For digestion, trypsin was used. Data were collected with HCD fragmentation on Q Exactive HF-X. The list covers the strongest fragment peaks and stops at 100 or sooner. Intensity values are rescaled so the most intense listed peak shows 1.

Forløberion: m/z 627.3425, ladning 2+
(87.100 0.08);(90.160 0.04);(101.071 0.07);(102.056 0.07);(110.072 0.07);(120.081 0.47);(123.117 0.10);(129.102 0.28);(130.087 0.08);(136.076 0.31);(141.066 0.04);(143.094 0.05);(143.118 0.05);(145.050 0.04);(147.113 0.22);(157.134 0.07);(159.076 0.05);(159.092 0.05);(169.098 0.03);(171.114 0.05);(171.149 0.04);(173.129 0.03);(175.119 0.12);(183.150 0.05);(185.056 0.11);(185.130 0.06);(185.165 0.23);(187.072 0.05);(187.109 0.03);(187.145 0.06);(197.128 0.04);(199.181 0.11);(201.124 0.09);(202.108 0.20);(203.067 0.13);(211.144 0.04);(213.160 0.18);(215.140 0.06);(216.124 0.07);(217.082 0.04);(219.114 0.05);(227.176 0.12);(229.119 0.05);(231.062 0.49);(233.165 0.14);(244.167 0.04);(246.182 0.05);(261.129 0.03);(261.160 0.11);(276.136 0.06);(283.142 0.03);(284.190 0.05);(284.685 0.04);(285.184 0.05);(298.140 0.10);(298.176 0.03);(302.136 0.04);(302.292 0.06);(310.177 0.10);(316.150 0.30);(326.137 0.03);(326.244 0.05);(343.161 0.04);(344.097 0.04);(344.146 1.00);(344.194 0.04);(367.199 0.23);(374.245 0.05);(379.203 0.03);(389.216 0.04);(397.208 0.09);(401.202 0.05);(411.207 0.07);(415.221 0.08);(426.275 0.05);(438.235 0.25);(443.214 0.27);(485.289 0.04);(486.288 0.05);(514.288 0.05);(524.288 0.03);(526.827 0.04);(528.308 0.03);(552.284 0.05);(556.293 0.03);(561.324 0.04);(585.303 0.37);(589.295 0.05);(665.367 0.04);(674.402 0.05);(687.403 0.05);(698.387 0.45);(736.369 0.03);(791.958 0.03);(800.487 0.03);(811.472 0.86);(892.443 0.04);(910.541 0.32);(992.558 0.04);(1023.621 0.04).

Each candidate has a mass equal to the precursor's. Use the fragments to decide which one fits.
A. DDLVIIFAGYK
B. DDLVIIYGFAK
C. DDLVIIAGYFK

Answer: A
b and y ions matched to peaks: 13 for A, 10 for B and 10 for C.

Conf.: confident
Assignments: {"344.146": "b3", "811.472": "y7", "231.062": "b2", "120.081": "F immonium", "698.387": "y6", "585.303": "y5", "910.541": "y8", "136.076": "Y immonium", "316.150": "a3", "129.102": "y1-H2O", "443.214": "b4", "438.235": "y4", "367.199": "y3", "185.165": "int. LV-CO", "147.113": "y1", "213.160": "int. LV", "233.165": "int. IF-CO", "203.067": "a2", "227.176": "int. II", "261.160": "int. IF", "199.181": "int. II-CO", "310.177": "y2", "201.124": "int. DL-CO", "130.087": "y1-NH3", "415.221": "a4", "276.136": "int. FAG", "229.119": "int. DL", "374.245": "int. IIF", "219.114": "int. FA", "326.244": "int. LVI", "1023.621": "y9", "389.216": "int. IFAG", "556.293": "b5", "326.137": "b3-H2O"}